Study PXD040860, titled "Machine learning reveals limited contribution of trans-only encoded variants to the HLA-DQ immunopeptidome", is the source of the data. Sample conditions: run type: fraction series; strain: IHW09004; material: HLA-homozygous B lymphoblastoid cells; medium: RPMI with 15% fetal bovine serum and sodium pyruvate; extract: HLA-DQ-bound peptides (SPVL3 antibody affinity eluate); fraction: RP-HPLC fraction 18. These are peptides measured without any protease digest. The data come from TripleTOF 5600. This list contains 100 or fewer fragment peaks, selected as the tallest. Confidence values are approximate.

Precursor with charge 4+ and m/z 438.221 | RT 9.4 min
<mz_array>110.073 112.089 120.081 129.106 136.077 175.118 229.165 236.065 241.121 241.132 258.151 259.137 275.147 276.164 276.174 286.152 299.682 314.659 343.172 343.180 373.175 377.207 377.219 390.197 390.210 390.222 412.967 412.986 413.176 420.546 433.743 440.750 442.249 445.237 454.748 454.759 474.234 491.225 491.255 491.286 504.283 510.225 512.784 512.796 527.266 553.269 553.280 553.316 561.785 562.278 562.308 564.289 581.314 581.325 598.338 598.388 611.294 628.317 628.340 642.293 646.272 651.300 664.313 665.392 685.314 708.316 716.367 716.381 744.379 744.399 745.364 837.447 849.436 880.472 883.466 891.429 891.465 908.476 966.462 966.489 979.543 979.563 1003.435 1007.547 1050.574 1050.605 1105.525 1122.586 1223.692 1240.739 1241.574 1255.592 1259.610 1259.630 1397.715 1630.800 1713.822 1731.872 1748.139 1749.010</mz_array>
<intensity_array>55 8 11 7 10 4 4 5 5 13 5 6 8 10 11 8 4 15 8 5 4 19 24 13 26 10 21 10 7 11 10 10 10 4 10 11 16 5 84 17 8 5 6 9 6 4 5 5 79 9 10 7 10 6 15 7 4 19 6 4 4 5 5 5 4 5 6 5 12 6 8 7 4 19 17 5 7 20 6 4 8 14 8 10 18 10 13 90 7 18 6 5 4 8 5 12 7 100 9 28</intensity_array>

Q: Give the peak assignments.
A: imm(H) at 110.07, imm(R-NH3) at 112.09, imm(F) at 120.08, imm(Y) at 136.08, a2 at 258.15, y2-NH3 at 259.14, y2 at 276.16, b2 at 286.15, b5 2+ at 299.68, y5 2+ at 314.66, b3 at 343.17, y3 at 377.22, b10 3+ at 420.55, b4 at 442.25, b7 2+ at 454.75, y4-NH3 at 474.23, y4 at 491.26, b8 2+ at 504.28, b9-NH3 2+ at 553.28, b9 2+ at 561.79, b9 2+ M+1 at 562.28, b5-NH3 at 581.31, b5 at 598.34, y5-NH3 at 611.29, y5 at 628.32, b6-NH3 at 744.38, a7 at 880.47, b7-NH3 at 891.47, b7 at 908.48, a8 at 979.54, b8 at 1007.55, b9-NH3 at 1105.53, b9 at 1122.59, b10-H2O at 1241.57, b10 at 1259.63, b13 at 1630.80

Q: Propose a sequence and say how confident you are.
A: REGVRYFVDHNTRT
Reliability: 0.99